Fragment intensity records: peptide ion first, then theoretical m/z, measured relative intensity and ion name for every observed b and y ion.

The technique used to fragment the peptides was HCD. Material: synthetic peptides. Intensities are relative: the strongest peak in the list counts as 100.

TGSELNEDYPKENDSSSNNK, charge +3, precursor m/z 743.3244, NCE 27
131.081 (rel. int. 15) = y2++, 147.113 (rel. int. 9) = y1,
159.076 (rel. int. 29) = b2, 246.108 (rel. int. 16) = b3,
375.151 (rel. int. 21) = b4, 488.235 (rel. int. 9) = b5,
549.263 (rel. int. 4) = y5, 561.755 (rel. int. 6) = y10++,
602.278 (rel. int. 7) = b6, 610.281 (rel. int. 53) = y11++,
636.295 (rel. int. 14) = y6, 682.304 (rel. int. 4) = b12++,
691.813 (rel. int. 44) = y12++, 731.321 (rel. int. 15) = b7,
749.326 (rel. int. 36) = y13++, 813.848 (rel. int. 38) = y14++,
846.348 (rel. int. 5) = b8, 865.365 (rel. int. 7) = y8,
870.869 (rel. int. 100) = y15++, 927.411 (rel. int. 89) = y16++,
991.932 (rel. int. 36) = y17++, 994.407 (rel. int. 7) = y9,
1035.448 (rel. int. 44) = y18++, 1063.959 (rel. int. 19) = y19++,
1219.555 (rel. int. 14) = y11

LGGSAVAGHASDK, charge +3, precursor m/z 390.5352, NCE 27
147.113 (rel. int. 9) = y1, 171.113 (rel. int. 27) = b2,
228.134 (rel. int. 4) = b3, 262.140 (rel. int. 4) = y2,
279.138 (rel. int. 4) = y5++, 307.648 (rel. int. 2) = y6++,
315.166 (rel. int. 4) = b4, 343.167 (rel. int. 13) = y7++,
349.172 (rel. int. 8) = y3, 386.203 (rel. int. 2) = b5,
392.701 (rel. int. 21) = y8++, 420.209 (rel. int. 14) = y4,
428.220 (rel. int. 19) = y9++, 471.736 (rel. int. 14) = y10++,
500.246 (rel. int. 20) = y11++, 528.757 (rel. int. 55) = y12++,
557.268 (rel. int. 10) = y5, 614.289 (rel. int. 49) = y6,
685.326 (rel. int. 100) = y7, 784.395 (rel. int. 43) = y8,
855.432 (rel. int. 11) = y9, 942.464 (rel. int. 1) = y10

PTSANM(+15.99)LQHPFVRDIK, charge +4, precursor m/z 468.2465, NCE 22
147.113 (rel. int. 5) = y1, 199.108 (rel. int. 8) = b2,
260.197 (rel. int. 46) = y2, 357.177 (rel. int. 2) = b4,
437.761 (rel. int. 6) = y7++, 467.255 (rel. int. 1) = y11+++,
471.220 (rel. int. 6) = b5, 498.732 (rel. int. 2) = b9++,
505.270 (rel. int. 4) = y12+++, 506.290 (rel. int. 11) = y8++,
528.949 (rel. int. 4) = y13+++, 537.596 (rel. int. 100) = b14+++,
557.959 (rel. int. 21) = y14+++, 570.320 (rel. int. 11) = y9++,
575.291 (rel. int. 5) = b15+++, 591.642 (rel. int. 17) = y15+++,
618.255 (rel. int. 4) = b6, 626.862 (rel. int. 11) = y10++,
700.379 (rel. int. 3) = y11++, 731.339 (rel. int. 1) = b7,
792.919 (rel. int. 5) = y13++, 874.515 (rel. int. 2) = y7

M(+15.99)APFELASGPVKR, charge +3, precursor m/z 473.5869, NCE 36
175.119 (rel. int. 33) = y1, 219.080 (rel. int. 19) = b2,
250.171 (rel. int. 20) = y4++, 278.682 (rel. int. 14) = y5++,
303.214 (rel. int. 9) = y2, 322.198 (rel. int. 16) = y6++,
357.716 (rel. int. 10) = y7++, 402.282 (rel. int. 12) = y3,
414.259 (rel. int. 6) = y8++, 463.201 (rel. int. 2) = b4,
478.780 (rel. int. 5) = y9++, 499.335 (rel. int. 31) = y4,
552.314 (rel. int. 8) = y10++, 556.357 (rel. int. 44) = y5,
592.244 (rel. int. 10) = b5, 600.840 (rel. int. 7) = y11++,
643.389 (rel. int. 100) = y6, 705.328 (rel. int. 2) = b6,
714.426 (rel. int. 84) = y7, 827.510 (rel. int. 54) = y8,
956.552 (rel. int. 47) = y9, 1103.621 (rel. int. 23) = y10

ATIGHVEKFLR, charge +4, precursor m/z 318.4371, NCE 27
173.092 (rel. int. 5) = b2, 175.119 (rel. int. 14) = y1,
218.139 (rel. int. 3) = y3++, 282.187 (rel. int. 2) = y4++,
288.203 (rel. int. 14) = y2, 310.184 (rel. int. 5) = y7+++,
329.191 (rel. int. 7) = y8+++, 366.885 (rel. int. 6) = y9+++,
396.242 (rel. int. 3) = y6++, 435.271 (rel. int. 24) = y3,
464.772 (rel. int. 20) = y7++, 493.283 (rel. int. 100) = y8++,
549.825 (rel. int. 15) = y9++, 563.366 (rel. int. 17) = y4,
692.409 (rel. int. 40) = y5, 791.477 (rel. int. 52) = y6

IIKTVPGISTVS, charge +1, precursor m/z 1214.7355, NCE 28
227.175 (rel. int. 1) = b2, 355.270 (rel. int. 3) = b3,
393.198 (rel. int. 1) = y4, 456.318 (rel. int. 7) = b4,
506.282 (rel. int. 1) = y5, 555.386 (rel. int. 11) = b5,
652.439 (rel. int. 1) = b6, 660.356 (rel. int. 100) = y7,
709.461 (rel. int. 2) = b7, 759.425 (rel. int. 7) = y8,
822.545 (rel. int. 13) = b8, 860.472 (rel. int. 2) = y9,
909.577 (rel. int. 4) = b9, 988.567 (rel. int. 8) = y10,
1010.624 (rel. int. 4) = b10, 1109.693 (rel. int. 12) = b11

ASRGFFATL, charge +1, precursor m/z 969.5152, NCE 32
233.150 (rel. int. 22) = y2, 315.178 (rel. int. 100) = b3,
372.199 (rel. int. 16) = b4, 519.267 (rel. int. 20) = b5,
666.336 (rel. int. 21) = b6, 737.373 (rel. int. 28) = b7,
811.446 (rel. int. 15) = y7, 838.421 (rel. int. 52) = b8,
898.478 (rel. int. 11) = y8

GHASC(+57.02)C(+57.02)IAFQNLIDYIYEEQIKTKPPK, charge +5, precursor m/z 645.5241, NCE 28
147.113 (rel. int. 27) = y1, 171.113 (rel. int. 19) = y3++,
195.088 (rel. int. 7) = b2, 244.166 (rel. int. 28) = y2,
257.097 (rel. int. 5) = b5++, 337.113 (rel. int. 19) = b6++,
341.218 (rel. int. 99) = y3, 353.157 (rel. int. 7) = b4,
393.655 (rel. int. 16) = b7++, 429.173 (rel. int. 12) = b8++,
469.313 (rel. int. 7) = y4, 502.707 (rel. int. 6) = b9++,
513.187 (rel. int. 13) = b5, 534.824 (rel. int. 12) = y9++,
566.737 (rel. int. 5) = b10++, 570.361 (rel. int. 9) = y5,
599.346 (rel. int. 20) = y10++, 622.340 (rel. int. 7) = y15+++,
623.758 (rel. int. 16) = b11++, 673.218 (rel. int. 52) = b6,
680.300 (rel. int. 7) = b12++, 680.877 (rel. int. 100) = y11++,
698.456 (rel. int. 9) = y6, 737.419 (rel. int. 36) = y12++,
786.302 (rel. int. 22) = b7, 813.437 (rel. int. 7) = y20+++,
818.951 (rel. int. 24) = y13++, 857.339 (rel. int. 24) = b8,
876.464 (rel. int. 84) = y14++, 933.006 (rel. int. 35) = y15++,
989.548 (rel. int. 15) = y16++, 1046.570 (rel. int. 36) = y17++,
1068.641 (rel. int. 7) = y9, 1197.684 (rel. int. 5) = y10,
1360.747 (rel. int. 11) = y11

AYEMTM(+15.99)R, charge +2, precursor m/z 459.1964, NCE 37
175.119 (rel. int. 83) = y1, 235.108 (rel. int. 100) = b2,
322.154 (rel. int. 17) = y2, 364.150 (rel. int. 10) = b3,
423.202 (rel. int. 69) = y3, 554.242 (rel. int. 87) = y4,
683.285 (rel. int. 92) = y5, 846.348 (rel. int. 7) = y6

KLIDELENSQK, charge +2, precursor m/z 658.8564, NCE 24
147.113 (rel. int. 19) = y1, 242.186 (rel. int. 33) = b2,
275.171 (rel. int. 8) = y2, 355.270 (rel. int. 36) = b3,
362.203 (rel. int. 14) = y3, 470.297 (rel. int. 53) = b4,
476.246 (rel. int. 28) = y4, 478.258 (rel. int. 1) = b8++,
521.774 (rel. int. 5) = b9++, 538.267 (rel. int. 4) = y9++,
585.804 (rel. int. 2) = b10++, 594.809 (rel. int. 7) = y10++,
599.340 (rel. int. 15) = b5, 605.289 (rel. int. 22) = y5,
712.424 (rel. int. 17) = b6, 718.373 (rel. int. 26) = y6,
841.467 (rel. int. 19) = b7, 847.416 (rel. int. 47) = y7,
955.509 (rel. int. 8) = b8, 962.443 (rel. int. 62) = y8,
1042.542 (rel. int. 9) = b9, 1075.527 (rel. int. 100) = y9,
1170.600 (rel. int. 19) = b10, 1188.611 (rel. int. 63) = y10